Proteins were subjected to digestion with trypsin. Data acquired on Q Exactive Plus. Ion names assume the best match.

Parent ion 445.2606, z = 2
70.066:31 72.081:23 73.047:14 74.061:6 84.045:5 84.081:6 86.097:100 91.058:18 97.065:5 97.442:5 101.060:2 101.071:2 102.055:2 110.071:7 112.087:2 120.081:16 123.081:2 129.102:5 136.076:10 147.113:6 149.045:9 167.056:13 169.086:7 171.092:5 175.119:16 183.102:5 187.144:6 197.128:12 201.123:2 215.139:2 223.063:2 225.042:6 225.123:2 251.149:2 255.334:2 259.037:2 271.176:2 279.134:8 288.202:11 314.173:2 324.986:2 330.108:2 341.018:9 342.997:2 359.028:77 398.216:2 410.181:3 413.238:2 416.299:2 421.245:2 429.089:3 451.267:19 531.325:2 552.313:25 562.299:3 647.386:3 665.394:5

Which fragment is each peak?
175.119 = y1 +R | 288.202 = y2 +I | 451.267 = y3 +Y | 552.313 = y4 +T | 665.394 = y5 +L | 225.123 = b2 +[Gln->pyro-Glu]-QL | 271.176 = y2-17 | 647.386 = y5-18 | 421.245 = b4-18 | 84.045 = a1 | 197.128 = a2 | 74.061 = immonium T | 86.097 = immonium L/I | 101.071 = immonium Q | 112.087 = immonium R-17 | 136.076 = immonium Y

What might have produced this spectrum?
- [Gln->pyro-Glu]-QLLTYIR (99%)

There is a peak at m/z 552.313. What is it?
The peak at m/z 552.313 comes from y4, that is, the last 4 residues (TYIR), charge 1+.

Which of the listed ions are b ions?
b2.